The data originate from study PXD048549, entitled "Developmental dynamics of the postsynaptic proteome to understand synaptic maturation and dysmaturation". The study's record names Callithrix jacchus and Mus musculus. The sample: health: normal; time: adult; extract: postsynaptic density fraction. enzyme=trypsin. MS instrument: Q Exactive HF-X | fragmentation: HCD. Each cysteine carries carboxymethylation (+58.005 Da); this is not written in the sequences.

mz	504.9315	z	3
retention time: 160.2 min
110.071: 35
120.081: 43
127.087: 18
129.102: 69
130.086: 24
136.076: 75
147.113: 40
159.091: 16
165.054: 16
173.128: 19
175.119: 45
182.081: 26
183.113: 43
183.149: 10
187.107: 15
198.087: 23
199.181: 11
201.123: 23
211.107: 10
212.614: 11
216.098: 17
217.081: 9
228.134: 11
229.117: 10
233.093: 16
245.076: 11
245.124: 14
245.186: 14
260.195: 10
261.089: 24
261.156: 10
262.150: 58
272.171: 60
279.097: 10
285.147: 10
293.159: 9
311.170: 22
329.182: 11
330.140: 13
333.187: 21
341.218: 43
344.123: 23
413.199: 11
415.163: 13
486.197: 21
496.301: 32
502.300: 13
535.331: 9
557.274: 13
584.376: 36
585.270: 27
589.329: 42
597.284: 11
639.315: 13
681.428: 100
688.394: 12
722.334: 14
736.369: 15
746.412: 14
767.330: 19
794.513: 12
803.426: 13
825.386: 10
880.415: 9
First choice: GKHCILDVSGNAIK, confident, 99%
Modifications: only the fixed ones
Elemental formula: C64H109N19O21S
Error: -2.6 ppm
Intensity explained: 20%
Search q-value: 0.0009
Residues whose order the peaks leave open: G1-I5, G10-A12
Ion assignments:
| m/z | ion |
|---|---|
| 110.071 | immonium H |
| 129.102 | y1-H2O |
| 130.086 | y1-NH3 |
| 147.113 | y1 |
| 260.195 | y2 |
| 413.199 | b7^2 |
| 502.300 | y5 |
| 589.329 | y6 |
| 597.284 | b5 |
| 688.394 | y7 |
| 803.426 | y8 |
| 825.386 | b7 |
Probably co-isolated: QSLPPGLAVK, charge 2, m/z 505.31; its peaks: b2 216.098, b3 329.182, y6 584.376, y7 681.428, y8 794.513